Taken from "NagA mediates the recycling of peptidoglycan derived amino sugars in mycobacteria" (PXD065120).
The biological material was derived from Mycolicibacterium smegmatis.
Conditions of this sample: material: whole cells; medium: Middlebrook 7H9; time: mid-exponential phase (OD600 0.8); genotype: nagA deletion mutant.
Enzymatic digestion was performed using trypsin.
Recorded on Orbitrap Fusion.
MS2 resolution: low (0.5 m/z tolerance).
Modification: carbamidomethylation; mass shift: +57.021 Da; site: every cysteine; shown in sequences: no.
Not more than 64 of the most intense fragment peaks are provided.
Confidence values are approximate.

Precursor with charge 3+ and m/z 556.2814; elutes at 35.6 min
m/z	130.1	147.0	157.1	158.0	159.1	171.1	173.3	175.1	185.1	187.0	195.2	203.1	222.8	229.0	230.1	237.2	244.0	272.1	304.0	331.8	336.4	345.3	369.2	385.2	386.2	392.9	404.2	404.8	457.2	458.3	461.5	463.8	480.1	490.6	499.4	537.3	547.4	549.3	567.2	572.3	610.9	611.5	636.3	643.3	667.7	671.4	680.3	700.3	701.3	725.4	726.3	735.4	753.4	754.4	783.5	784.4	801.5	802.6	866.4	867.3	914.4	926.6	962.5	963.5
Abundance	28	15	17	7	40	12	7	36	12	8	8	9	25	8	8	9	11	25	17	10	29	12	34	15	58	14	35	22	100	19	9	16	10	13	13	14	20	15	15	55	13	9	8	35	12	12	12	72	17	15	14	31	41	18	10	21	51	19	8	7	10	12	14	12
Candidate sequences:
1. VVHGSSWITGADAPNR - 99%
Modified residues: none
Theoretical neutral mass: 1665.8223 Da
Error: +0.0 ppm
Explained intensity: 55%
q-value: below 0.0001
From protein: Proline--tRNA ligase (proS, A0QVM0)
Protein positions: 369-384
Stretches of unproven order: H3-W7, P14-N15
Matched peaks:
159.1 imm. W
171.1 a2
175.1 y1
229.0 y4++
272.1 y2-NH3
369.2 y3-NH3
386.2 y3
457.2 y4
458.3 y4 M+1
490.6 y14+++
549.3 b6-H2O
572.3 y5
643.3 y6
700.3 y7
701.3 y7 M+1
725.4 a7
753.4 b7
754.4 b7 M+1
784.4 y15++ or y8-NH3
801.5 y8
802.6 y8 M+1
866.4 b8
914.4 y9